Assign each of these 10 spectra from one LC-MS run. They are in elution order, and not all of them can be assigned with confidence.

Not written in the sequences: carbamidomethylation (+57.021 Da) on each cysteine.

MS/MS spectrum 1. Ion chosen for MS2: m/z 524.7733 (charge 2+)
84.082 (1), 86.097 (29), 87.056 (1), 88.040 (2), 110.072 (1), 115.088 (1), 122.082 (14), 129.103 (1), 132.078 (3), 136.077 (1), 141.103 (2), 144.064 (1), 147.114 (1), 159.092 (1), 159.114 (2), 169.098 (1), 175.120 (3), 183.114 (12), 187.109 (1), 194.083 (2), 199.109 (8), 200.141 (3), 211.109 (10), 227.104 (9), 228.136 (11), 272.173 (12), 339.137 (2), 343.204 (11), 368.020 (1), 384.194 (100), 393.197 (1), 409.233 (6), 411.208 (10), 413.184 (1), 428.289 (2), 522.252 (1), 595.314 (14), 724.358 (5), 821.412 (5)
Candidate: LNPEWHPR - near certain, 99%
Peaks accounted for:
* 86.097 = imm. L/I
* 87.056 = imm. N
* 110.072 = imm. H
* 159.092 = imm. W
* 175.120 = y1
* 200.141 = a2
* 211.109 = b2-NH3
* 228.136 = b2
* 272.173 = y2
* 409.233 = y3
* 411.208 = y6++
* 413.184 = internal-PEW
* 595.314 = y4
* 724.358 = y5
* 821.412 = y6

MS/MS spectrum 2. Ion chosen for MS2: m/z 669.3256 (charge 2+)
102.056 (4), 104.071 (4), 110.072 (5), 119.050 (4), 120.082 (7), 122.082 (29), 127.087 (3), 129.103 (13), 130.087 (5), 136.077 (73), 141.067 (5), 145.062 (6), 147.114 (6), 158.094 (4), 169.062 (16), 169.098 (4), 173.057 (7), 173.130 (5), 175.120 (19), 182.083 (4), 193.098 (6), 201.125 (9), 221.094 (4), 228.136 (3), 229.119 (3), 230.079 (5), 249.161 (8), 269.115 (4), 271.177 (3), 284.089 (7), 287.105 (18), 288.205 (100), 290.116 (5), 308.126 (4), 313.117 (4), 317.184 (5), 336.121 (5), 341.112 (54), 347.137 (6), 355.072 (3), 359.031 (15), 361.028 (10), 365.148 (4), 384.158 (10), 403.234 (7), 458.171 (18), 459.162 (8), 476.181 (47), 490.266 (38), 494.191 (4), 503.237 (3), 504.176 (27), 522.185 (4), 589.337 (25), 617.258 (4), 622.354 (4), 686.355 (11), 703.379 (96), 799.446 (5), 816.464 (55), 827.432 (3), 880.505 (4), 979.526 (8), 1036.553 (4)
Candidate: EGN(+0.98)GYINVSDLR - near certain, 99%
Peaks accounted for:
* 102.056 = a1
* 136.077 = imm. Y
* 145.062 = internal-GN(+0.98)-CO
* 158.094 = y1-NH3
* 169.062 = b2-H2O
* 173.057 = internal-GN(+0.98)
* 175.120 = y1
* 193.098 = internal-GY-CO
* 201.125 = internal-DL-CO
* 221.094 = internal-GY
* 228.136 = internal-IN
* 229.119 = internal-DL
* 230.079 = internal-GN(+0.98)G
* 271.177 = y2-NH3
* 284.089 = b3-H2O
* 288.205 = y2
* 336.121 = internal-N(+0.98)GY
* 341.112 = b4-H2O
* 403.234 = y3
* 490.266 = y4
* 494.191 = a5
* 504.176 = b5-H2O
* 522.185 = b5
* 589.337 = y5
* 617.258 = b6-H2O
* 686.355 = y6-NH3
* 703.379 = y6
* 816.464 = y7
* 979.526 = y8
* 1036.553 = y9

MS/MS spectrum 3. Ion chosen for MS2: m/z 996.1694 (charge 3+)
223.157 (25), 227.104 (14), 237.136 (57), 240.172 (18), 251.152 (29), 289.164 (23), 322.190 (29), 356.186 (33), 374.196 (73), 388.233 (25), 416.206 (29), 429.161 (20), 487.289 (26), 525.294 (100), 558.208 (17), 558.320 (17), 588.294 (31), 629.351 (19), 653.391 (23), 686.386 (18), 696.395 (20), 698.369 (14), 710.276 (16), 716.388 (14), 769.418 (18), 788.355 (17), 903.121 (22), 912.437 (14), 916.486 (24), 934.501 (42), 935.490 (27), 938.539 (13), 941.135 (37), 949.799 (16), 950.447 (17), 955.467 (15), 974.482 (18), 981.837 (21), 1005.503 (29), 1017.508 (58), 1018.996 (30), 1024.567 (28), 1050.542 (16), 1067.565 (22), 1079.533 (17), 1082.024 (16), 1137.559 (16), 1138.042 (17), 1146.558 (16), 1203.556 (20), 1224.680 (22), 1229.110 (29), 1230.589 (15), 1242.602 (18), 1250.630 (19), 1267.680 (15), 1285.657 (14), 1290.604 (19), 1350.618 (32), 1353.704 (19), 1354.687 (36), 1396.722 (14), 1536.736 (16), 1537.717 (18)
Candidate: VHHIAQTFPESDEVESLEELK(+43.01)HVNR - very likely, 85%
Peaks accounted for:
* 237.136 = b2
* 289.164 = y2
* 322.190 = internal-HIA
* 356.186 = b3-H2O
* 374.196 = b3
* 388.233 = y3
* 525.294 = y4
* 558.208 = internal-PESDE
* 558.320 = b5
* 686.386 = b6
* 696.395 = y5
* 769.418 = b7-H2O
* 916.486 = b8-H2O
* 934.501 = b8
* 1050.542 = y8-NH3
* 1067.565 = y8
* 1230.589 = b11-NH3
* 1267.680 = y10
* 1396.722 = y11

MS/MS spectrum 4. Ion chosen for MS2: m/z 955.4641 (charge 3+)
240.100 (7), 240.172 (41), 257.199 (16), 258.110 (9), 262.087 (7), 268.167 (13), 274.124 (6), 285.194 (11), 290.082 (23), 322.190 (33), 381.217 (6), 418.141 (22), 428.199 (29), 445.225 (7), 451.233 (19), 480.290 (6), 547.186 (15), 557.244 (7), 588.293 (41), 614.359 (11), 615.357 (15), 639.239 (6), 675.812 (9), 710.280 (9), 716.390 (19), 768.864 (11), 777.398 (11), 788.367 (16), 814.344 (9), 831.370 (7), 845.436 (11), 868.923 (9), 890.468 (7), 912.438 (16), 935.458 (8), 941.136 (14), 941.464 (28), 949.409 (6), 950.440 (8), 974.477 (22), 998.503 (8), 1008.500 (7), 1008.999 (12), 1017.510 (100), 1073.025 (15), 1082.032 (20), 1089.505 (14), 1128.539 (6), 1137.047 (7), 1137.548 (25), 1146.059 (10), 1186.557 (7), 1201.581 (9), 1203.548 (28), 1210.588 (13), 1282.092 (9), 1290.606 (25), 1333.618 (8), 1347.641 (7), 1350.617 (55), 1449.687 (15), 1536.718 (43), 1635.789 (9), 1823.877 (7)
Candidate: (+43.01)-KLCEQEPLSTVSVFNDEEKHEFR - likely, 75%; or K(+43.01)LCEQEPLSTVSVFNDEEKHEFR - long shot, 15%
Peaks accounted for for the leading candidate:
* 240.100 = internal-EQ-H2O
* 257.199 = a2
* 258.110 = internal-EQ
* 262.087 = internal-CE-CO
* 268.167 = b2-NH3
* 274.124 = internal-LC
* 285.194 = b2
* 290.082 = internal-CE
* 322.190 = y2
* 418.141 = internal-CEQ
* 428.199 = b3-NH3
* 445.225 = b3
* 451.233 = y3
* 547.186 = internal-CEQE
* 557.244 = b4-NH3
* 588.293 = y4
* 675.812 = y10++
* 716.390 = y5
* 768.864 = y12++
* 814.344 = b6-NH3
* 831.370 = b6
* 845.436 = y6
* 868.923 = y14++
* 912.438 = y15++
* 974.477 = y7
* 1008.500 = y17-H2O++
* 1008.999 = y17-NH3++
* 1017.510 = y17++
* 1073.025 = y18-H2O++
* 1082.032 = y18++
* 1089.505 = y8
* 1128.539 = b9
* 1137.047 = y19-H2O++
* 1137.548 = y19-NH3++
* 1146.059 = y19++
* 1201.581 = y20-H2O++
* 1203.548 = y9
* 1210.588 = y20++
* 1282.092 = y21-NH3++
* 1290.606 = y21++
* 1350.617 = y10
* 1449.687 = y11
* 1536.718 = y12
* 1635.789 = y13
* 1823.877 = y15

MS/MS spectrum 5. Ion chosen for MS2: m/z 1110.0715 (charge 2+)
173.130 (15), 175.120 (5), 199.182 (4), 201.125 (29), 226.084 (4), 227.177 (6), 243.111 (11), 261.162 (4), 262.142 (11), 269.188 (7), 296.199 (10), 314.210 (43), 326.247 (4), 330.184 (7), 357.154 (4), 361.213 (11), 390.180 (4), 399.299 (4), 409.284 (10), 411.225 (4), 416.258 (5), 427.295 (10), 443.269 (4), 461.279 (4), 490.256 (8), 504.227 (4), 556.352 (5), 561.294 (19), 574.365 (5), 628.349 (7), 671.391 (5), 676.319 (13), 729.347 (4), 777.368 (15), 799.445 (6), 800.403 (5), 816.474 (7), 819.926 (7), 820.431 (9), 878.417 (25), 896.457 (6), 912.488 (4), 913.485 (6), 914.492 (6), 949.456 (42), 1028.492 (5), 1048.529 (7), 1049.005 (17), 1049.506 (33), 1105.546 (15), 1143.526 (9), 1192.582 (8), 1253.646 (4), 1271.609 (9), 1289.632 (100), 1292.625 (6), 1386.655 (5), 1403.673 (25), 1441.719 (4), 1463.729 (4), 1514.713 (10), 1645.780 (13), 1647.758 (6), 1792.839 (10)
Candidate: SLLLFNQNPSGVATTDAEVDK - near certain, 99%
Peaks accounted for:
* 173.130 = a2
* 199.182 = internal-LL-CO
* 201.125 = b2
* 227.177 = internal-LL
* 243.111 = internal-NQ
* 261.162 = internal-LF
* 262.142 = y2
* 296.199 = b3-H2O
* 314.210 = b3
* 357.154 = internal-NQN
* 361.213 = y3
* 390.180 = internal-FNQ
* 399.299 = a4
* 409.284 = b4-H2O
* 427.295 = b4
* 490.256 = y4
* 504.227 = internal-FNQN
* 556.352 = b5-H2O
* 561.294 = y5
* 574.365 = b5
* 676.319 = y6
* 777.368 = y7
* 799.445 = b7-NH3
* 816.474 = b7
* 878.417 = y8
* 913.485 = b8-NH3
* 914.492 = b8-NH3 isotope
* 949.456 = y9
* 1048.529 = y10
* 1105.546 = y11
* 1192.582 = y12
* 1289.632 = y13
* 1386.655 = y14-NH3
* 1403.673 = y14
* 1514.713 = y15-NH3
* 1645.780 = y16
* 1792.839 = y17

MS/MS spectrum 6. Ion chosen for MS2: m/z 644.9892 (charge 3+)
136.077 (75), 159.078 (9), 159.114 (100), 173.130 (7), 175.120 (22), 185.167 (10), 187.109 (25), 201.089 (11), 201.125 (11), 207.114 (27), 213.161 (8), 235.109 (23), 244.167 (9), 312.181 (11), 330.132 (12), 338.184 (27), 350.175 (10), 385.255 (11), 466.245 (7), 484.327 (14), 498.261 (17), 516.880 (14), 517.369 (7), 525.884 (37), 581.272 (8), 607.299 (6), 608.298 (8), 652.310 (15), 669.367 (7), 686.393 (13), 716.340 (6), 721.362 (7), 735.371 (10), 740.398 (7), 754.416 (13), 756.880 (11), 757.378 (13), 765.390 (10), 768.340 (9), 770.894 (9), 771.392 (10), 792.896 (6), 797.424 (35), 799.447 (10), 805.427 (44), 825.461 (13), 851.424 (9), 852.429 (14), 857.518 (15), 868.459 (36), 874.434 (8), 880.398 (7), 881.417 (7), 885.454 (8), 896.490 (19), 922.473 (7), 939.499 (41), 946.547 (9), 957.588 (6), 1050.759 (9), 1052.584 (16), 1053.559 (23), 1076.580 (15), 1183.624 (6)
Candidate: SVYAAEEMLAAGAK(+43.01)WHR - very likely, 90%
Peaks accounted for:
* 136.077 = imm. Y
* 159.114 = a2
* 175.120 = y1
* 187.109 = b2
* 201.089 = internal-AE
* 207.114 = internal-YA-CO
* 235.109 = internal-YA
* 312.181 = y2
* 330.132 = internal-AEE
* 350.175 = b3
* 498.261 = y3
* 669.367 = y4
* 721.362 = y12++
* 740.398 = y5
* 756.880 = y13++
* 757.378 = y13++ isotope
* 797.424 = y6
* 868.459 = y7
* 922.473 = y8-NH3
* 939.499 = y8
* 1052.584 = y9
* 1183.624 = y10

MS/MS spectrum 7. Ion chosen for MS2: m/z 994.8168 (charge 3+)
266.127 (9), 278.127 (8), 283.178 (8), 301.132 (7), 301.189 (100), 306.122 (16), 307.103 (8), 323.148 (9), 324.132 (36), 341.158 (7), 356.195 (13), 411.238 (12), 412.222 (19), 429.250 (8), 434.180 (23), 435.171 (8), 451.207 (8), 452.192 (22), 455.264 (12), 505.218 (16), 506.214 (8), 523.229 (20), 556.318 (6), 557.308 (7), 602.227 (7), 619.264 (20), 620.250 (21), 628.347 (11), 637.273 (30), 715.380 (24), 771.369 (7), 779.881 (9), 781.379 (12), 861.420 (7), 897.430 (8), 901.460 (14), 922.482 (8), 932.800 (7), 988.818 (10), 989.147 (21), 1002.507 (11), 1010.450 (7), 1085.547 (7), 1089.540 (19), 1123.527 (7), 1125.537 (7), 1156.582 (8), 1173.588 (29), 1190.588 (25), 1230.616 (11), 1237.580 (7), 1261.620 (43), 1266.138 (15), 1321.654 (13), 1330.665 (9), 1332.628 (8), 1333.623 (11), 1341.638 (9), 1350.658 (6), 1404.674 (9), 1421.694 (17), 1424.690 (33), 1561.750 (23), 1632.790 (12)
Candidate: AN(+0.98)HQANPEFLNLAHYATSTWSAQQPGK - very likely, 90%; or ANHQ(+0.98)ANPEFLNLAHYATSTWSAQQPGK - long shot, 5%
Peaks accounted for for the leading candidate:
* 266.127 = internal-HQ
* 283.178 = y3-H2O
* 301.132 = internal-HY
* 301.189 = y3
* 306.122 = b3-H2O
* 307.103 = b3-NH3
* 324.132 = b3
* 411.238 = y4-H2O
* 412.222 = y4-NH3
* 429.250 = y4
* 434.180 = b4-H2O
* 435.171 = b4-NH3
* 451.207 = internal-HQAN
* 452.192 = b4
* 505.218 = b5-H2O
* 523.229 = b5
* 557.308 = y5
* 619.264 = b6-H2O
* 620.250 = b6-NH3
* 628.347 = y6
* 637.273 = b6
* 715.380 = y7
* 771.369 = b14-NH3++
* 779.881 = b14++
* 781.379 = y14++
* 861.420 = b15++
* 901.460 = y8
* 932.800 = y25+++
* 988.818 = parent-H2O+++
* 989.147 = parent-NH3+++
* 1002.507 = y9
* 1010.450 = b9
* 1089.540 = y10
* 1123.527 = b10
* 1125.537 = b20-H2O++
* 1173.588 = y21++
* 1190.588 = y11
* 1230.616 = y22++
* 1237.580 = b11
* 1261.620 = y12
* 1266.138 = y23++
* 1321.654 = y24-NH3++
* 1333.623 = b12-NH3
* 1341.638 = b24++
* 1350.658 = b12
* 1404.674 = b13-NH3
* 1421.694 = b13
* 1424.690 = y13
* 1561.750 = y14
* 1632.790 = y15

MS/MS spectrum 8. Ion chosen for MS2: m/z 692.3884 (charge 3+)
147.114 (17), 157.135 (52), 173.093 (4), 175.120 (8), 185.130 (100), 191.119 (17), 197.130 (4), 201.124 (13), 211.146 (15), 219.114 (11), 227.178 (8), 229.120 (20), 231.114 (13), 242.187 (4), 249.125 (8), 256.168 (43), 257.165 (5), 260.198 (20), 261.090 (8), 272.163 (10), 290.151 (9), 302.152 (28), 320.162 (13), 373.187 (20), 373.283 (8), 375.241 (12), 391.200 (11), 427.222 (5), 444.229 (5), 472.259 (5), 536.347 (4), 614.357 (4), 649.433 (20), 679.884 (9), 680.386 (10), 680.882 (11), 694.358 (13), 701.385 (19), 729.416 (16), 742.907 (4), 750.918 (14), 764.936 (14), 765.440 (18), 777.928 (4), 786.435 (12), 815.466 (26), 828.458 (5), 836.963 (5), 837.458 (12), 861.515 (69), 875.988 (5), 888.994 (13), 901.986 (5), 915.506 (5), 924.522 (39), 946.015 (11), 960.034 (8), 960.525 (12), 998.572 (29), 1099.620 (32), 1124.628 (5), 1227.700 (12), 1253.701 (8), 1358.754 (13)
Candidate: unknown

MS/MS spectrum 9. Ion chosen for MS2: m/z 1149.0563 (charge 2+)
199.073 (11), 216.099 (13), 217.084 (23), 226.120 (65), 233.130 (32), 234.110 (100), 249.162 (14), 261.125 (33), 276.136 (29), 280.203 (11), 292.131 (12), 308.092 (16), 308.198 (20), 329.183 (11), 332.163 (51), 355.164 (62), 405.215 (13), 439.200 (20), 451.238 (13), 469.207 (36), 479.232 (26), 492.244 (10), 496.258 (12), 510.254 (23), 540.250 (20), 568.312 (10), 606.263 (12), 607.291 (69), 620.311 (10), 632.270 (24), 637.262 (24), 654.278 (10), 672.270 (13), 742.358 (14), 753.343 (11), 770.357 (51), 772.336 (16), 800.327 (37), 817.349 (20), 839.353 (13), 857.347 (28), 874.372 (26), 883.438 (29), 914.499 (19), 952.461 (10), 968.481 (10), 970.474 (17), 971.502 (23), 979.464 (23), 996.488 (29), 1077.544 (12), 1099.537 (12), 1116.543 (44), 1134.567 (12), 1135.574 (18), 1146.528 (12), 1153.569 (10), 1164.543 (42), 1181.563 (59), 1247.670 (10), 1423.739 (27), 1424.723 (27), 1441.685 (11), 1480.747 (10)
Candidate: GGAPQENYGPPIPYAFQYLSQ - very likely, 90%
Peaks accounted for:
* 216.099 = y2-H2O
* 217.084 = y2-NH3
* 226.120 = internal-GAP
* 234.110 = y2
* 308.198 = internal-PPI
* 329.183 = y3-H2O
* 332.163 = internal-PYA
* 355.164 = internal-PQE
* 405.215 = internal-QYL
* 439.200 = internal-FQY
* 469.207 = internal-PQEN
* 479.232 = internal-PYAF
* 492.244 = y4-H2O
* 510.254 = y4
* 540.250 = b6
* 568.312 = internal-PPIPY
* 607.291 = internal-PYAFQ
* 620.311 = y5-H2O
* 632.270 = internal-PQENY
* 637.262 = b7-NH3
* 654.278 = b7
* 770.357 = internal-PYAFQY
* 800.327 = b8-NH3
* 817.349 = b8
* 857.347 = b9-NH3
* 874.372 = b9
* 1116.543 = y9
* 1153.569 = a12
* 1164.543 = b12-NH3
* 1181.563 = b12
* 1423.739 = y12
* 1441.685 = b14
* 1480.747 = y13

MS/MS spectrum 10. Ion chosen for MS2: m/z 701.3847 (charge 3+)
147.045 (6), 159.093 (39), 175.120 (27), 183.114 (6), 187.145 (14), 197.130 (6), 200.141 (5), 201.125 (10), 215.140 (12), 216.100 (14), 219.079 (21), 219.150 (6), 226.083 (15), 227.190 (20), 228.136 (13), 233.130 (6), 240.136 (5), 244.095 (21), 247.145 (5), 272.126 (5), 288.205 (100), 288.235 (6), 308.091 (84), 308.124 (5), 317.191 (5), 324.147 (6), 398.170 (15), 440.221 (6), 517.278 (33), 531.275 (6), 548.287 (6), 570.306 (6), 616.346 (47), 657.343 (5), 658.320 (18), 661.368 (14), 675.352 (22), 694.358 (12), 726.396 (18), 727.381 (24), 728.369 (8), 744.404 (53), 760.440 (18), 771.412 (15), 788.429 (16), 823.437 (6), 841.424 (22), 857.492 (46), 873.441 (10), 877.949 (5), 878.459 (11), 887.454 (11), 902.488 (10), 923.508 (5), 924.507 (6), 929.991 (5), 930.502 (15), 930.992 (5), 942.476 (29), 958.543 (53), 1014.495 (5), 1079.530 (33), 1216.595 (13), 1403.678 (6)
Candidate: QK(+43.01)DFLINELTIQVNDLR - toss-up, 40%; or (+43.01)-QKDFLINELTIQVNDLR - long shot, 25%
Peaks accounted for for the leading candidate:
* 175.120 = y1
* 187.145 = internal-LT-CO
* 197.130 = internal-LT-H2O
* 200.141 = internal-IN-CO
* 215.140 = internal-LT
* 216.100 = internal-NE-CO
* 226.083 = internal-NE-H2O
* 228.136 = internal-IN
* 244.095 = internal-NE
* 288.205 = y2
* 398.170 = b3-NH3
* 517.278 = y4
* 616.346 = y5
* 657.343 = b5-H2O
* 658.320 = b5-NH3
* 675.352 = b5
* 726.396 = y6-H2O
* 727.381 = y6-NH3
* 744.404 = y6
* 760.440 = a6
* 771.412 = b6-NH3
* 788.429 = b6
* 857.492 = y7
* 902.488 = b7
* 958.543 = y8
* 1014.495 = b8-NH3

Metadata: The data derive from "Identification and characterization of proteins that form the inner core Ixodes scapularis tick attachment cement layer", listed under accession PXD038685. Species in the dataset: Ixodes scapularis and Oryctolagus cuniculus. The study identifies proteins forming the inner core layer of Ixodes scapularis attachment cement, aiming to find targets whose disruption would prevent tick feeding. Cement was isolated by laser-capture microdissection from cryosections of rabbit skin biopsies at sites where adult female ticks had been attached for 6 h or 24 h, and proteins were identified by LC-MS/MS, with unfed tick mouthparts used for comparison. Laser-captured cement from skin cryosections extracted in urea buffer, reduced (TCEP), alkylated (iodoacetamide), trypsin-digested in solution; nanoflow reversed-phase C18 LC-MS/MS on Easy NanoLC II with Q Exactive, searched against tick and rabbit proteins. Protein cleavage by trypsin. Data were collected on Q Exactive HF.